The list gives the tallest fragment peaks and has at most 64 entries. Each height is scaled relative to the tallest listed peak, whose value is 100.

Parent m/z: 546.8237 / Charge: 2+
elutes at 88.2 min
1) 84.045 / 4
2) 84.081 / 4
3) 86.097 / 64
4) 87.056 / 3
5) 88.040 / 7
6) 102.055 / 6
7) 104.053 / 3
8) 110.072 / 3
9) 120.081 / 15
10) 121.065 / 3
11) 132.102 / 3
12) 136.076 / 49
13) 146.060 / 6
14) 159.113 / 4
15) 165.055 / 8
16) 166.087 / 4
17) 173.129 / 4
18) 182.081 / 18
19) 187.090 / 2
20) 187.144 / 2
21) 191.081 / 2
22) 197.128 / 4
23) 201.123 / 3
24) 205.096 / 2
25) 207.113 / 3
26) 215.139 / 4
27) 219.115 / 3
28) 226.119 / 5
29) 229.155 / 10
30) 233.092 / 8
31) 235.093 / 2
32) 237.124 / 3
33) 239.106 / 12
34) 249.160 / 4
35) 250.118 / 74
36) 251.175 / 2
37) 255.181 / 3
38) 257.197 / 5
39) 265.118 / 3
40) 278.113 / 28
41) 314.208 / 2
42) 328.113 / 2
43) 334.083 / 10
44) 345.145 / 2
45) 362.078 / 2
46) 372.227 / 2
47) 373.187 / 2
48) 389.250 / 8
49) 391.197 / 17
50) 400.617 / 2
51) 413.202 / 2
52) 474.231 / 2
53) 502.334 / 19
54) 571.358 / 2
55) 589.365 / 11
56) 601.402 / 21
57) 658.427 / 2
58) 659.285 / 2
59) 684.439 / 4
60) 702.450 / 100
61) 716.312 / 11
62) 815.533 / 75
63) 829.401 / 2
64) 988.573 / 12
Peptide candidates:
1. NYITVITRI [0.99]
Modified residues: none; Molecular formula: C50H85N13O14; Error: -1.0 ppm; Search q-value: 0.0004; Taxon: Homo sapiens; Measured neutral mass: 1091.633 Da
Peaks accounted for: y6 = 702.450, y7 = 815.533, a2 = 250.118, imm L/I = 86.097, imm Y = 136.076, b2 = 278.113, y5 = 601.402, y4 = 502.334, b3 = 391.197, y3 = 389.250, y6-H2O = 684.439, internal IT-H2O = 197.128, internal IT = 215.139, internal TV-CO = 173.129, a1 = 87.056, y1 = 132.102, internal TV = 201.123, b4-H2O = 474.231, b3-H2O = 373.187, internal IT-CO = 187.144, internal ITV = 314.208, y3-NH3 = 372.227

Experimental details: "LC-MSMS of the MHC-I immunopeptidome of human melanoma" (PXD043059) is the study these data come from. Sample species: Homo sapiens. Experimental condition: extract: MHC class I immunoprecipitated peptides. No protease digestion was performed before the peptides were measured. Instrument of acquisition: orbitrap.